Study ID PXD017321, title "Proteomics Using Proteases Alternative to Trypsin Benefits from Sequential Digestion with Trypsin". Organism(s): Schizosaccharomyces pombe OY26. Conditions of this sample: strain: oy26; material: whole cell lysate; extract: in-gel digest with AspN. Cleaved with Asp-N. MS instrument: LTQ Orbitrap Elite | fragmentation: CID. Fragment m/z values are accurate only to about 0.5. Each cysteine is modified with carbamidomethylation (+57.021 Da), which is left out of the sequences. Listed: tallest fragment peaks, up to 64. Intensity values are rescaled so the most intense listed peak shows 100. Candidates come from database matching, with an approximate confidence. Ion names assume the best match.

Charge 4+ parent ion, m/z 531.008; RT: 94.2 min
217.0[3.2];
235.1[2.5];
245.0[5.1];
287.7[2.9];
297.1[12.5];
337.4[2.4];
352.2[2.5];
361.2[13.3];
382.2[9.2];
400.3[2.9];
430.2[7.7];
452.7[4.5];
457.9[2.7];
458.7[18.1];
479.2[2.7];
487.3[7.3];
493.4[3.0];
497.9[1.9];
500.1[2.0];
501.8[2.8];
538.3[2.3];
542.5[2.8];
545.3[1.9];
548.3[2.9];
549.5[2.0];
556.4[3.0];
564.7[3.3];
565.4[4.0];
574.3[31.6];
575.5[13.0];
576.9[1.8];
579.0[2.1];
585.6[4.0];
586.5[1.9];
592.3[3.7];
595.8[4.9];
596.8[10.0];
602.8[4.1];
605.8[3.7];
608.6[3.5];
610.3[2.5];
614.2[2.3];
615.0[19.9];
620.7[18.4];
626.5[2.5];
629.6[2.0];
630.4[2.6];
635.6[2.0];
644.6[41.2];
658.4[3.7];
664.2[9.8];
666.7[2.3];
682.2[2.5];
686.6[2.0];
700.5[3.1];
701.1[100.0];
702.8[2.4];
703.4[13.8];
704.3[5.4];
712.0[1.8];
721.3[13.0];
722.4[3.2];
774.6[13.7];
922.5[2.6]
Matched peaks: 400.3 (y3 +HML), 487.3 (y4 +S), 574.3 (y5 +S), 721.3 (y6 +F), 361.2 (y6^2), 245.0 (b2 +DE), 479.2 (b4 +AY), 595.8 (b10^2), 644.6 (b11^2 +P), 701.1 (b12^2 +L), 774.6 (b13^2 +F), 664.2 (b17^3), 382.2 (y3-H2O), 703.4 (y6-H2O), 596.8 (y15-H2O^3), 217.0 (a2), 620.7 (b16^3 or y16-H2O^3), 575.5 (y5 M+1), 704.3 (y6-H2O M+1), 722.4 (y6 M+1)
Peptide: DEAYFKIHGEPLFSSHML
Match confidence: 99%
PTMs: none; Formula: C98H141N23O28S; Calculated monoisotopic mass: 2120.0037 Da; Backbone bonds with an ion: 9 of 17; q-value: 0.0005; Species: Schizosaccharomyces pombe; Neutral mass: 2120.003 Da